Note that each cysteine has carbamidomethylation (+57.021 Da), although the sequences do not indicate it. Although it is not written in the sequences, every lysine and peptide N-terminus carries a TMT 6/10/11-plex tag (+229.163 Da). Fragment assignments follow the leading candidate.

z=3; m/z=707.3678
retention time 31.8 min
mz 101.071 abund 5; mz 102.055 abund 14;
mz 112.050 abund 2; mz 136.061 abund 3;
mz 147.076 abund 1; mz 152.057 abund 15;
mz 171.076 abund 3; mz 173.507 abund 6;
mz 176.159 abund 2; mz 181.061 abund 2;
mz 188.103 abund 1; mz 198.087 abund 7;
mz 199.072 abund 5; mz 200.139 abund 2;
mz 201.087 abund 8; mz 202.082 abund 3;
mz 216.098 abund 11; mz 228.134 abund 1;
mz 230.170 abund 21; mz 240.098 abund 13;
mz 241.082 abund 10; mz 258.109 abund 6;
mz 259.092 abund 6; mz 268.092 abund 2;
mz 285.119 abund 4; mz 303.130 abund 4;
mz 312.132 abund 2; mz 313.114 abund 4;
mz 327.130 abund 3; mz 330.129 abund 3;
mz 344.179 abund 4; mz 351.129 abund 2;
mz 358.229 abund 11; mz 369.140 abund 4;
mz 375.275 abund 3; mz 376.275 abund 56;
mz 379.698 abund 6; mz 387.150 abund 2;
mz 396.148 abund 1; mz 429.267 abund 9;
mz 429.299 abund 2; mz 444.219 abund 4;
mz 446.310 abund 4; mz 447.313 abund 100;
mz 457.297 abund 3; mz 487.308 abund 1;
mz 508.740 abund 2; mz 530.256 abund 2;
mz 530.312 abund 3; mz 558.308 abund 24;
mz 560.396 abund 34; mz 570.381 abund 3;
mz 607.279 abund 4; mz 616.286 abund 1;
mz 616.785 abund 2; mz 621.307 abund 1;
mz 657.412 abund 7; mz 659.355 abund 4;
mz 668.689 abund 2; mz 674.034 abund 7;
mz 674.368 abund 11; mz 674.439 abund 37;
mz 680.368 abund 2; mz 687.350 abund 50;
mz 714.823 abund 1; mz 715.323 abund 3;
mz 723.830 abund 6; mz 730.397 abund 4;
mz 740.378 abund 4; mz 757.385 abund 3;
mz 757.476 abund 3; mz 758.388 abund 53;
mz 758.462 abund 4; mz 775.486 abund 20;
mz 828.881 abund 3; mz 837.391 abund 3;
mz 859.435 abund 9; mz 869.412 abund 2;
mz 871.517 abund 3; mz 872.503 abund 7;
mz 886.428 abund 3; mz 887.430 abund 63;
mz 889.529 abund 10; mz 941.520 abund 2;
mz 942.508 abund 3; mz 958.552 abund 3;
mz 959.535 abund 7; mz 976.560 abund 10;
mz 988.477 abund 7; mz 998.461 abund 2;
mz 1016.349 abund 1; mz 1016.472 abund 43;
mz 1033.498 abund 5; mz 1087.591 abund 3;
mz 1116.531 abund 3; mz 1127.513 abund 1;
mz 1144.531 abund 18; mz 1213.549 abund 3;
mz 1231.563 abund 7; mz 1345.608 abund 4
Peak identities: y1 376.275, y2 447.313, y3 560.396, y4 674.439, y5 775.486, y6 889.529, y7 976.560, b1 358.229, b2 429.267, b3 558.308, b4 687.350, b5 758.388, b6 887.430, b7 1016.472, b8 1144.531, b9 1231.563, b10 1345.608, y2-H2O 429.299, y4-NH3 657.412, y5-H2O 757.476, y5-NH3 758.462, y6-H2O 871.517, y6-NH3 872.503, y7-H2O 958.552, y7-NH3 959.535, y8-NH3 1087.591, b5-H2O 740.378, b6-H2O 869.412, b7-H2O 998.461, b8-NH3 1127.513, b9-H2O 1213.549, a3 530.312, a4 659.355, a5 730.397, a6 859.435, a7 988.477, a8 1116.531, int. QS-CO 188.103, int. QS-H2O 198.087, int. NL-CO 200.139, int. AE 201.087, int. SN 202.082, int. QS 216.098, int. NL 228.134, int. EQ-H2O 240.098, int. EE-H2O 241.082, int. EQ 258.109, int. EE 259.092, int. SNT-H2O 285.119, int. SNT 303.130, int. AEE 330.129, int. EEQ-H2O 369.140, int. EEQ 387.150, immonium Q 101.071, immonium E 102.055, intact tag 230.170
Leading candidate: QAEEAEEQSNTNLAK [confident, 99%]
Calculated monoisotopic mass: 2119.0799 Da | Cleavages seen: 14 of 14 | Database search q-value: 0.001

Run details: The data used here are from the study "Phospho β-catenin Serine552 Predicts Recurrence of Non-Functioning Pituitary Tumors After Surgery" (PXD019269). The sample material stems from Homo sapiens. Experimental condition: material: pituitary tumour tissue; clinical group: non-functioning pituitary tumour; extract: TiO2 phosphopeptide enrichment; tmt channels: non-invasive/non-recurrent (126), invasive (127, 129), recurrent (130); fraction: bRPLC fraction 7. Peptides were produced with trypsin as the protease. The fragmentation method was HCD, and the measurements were made on LTQ Orbitrap.